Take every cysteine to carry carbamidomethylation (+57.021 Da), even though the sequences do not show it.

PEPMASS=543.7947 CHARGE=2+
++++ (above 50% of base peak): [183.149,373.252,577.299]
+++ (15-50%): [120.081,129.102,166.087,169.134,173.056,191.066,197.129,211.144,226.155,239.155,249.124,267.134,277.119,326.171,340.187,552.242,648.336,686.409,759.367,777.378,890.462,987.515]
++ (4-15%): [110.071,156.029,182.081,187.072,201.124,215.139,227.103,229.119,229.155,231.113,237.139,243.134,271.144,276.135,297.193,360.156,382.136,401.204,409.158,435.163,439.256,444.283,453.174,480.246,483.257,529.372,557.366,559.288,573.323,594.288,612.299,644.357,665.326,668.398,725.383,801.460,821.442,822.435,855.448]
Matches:
1. VPIEAPKGEF, 0.99
Modifications: none
Chemical formula: C51H79N11O15
Theoretical neutral mass: 1085.5757 Da
Matched intensity: 39%
Cleavages seen: 7 of 9
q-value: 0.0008
Neutral mass: 1085.575 Da
Stretches of unproven order: K7-E9
Matched peaks: {"y1 +F": 166.087, "y4 +KGE": 480.246, "y5 +P": 577.299, "y6 +A": 648.336, "y7 +E": 777.378, "y8 +I": 890.462, "y9 +P": 987.515, "b2 +VP": 197.129, "b4 +IE": 439.256, "y2-H2O": 277.119, "y5-H2O": 559.288, "y7-H2O": 759.367, "a2": 169.134, "internal APK": 297.193, "internal PIE": 340.187, "F immonium": 120.081}

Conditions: Organism: Caenorhabditis elegans. Sample details: strain: syp-4::ha(ie29); gfp::cosa-1(meIs8); genotype: HA-tagged SYP-4, GFP-tagged COSA-1; material: meiotic nuclei from germline; time: young adult (48 hours after L1); medium: peptone-enriched nematode growth medium with E. coli OP50; treatment: bait: anti-HA antibody (SYP-4::HA); extract: anti-HA immunoprecipitation, in-gel digestion. The digestion used chymotrypsin.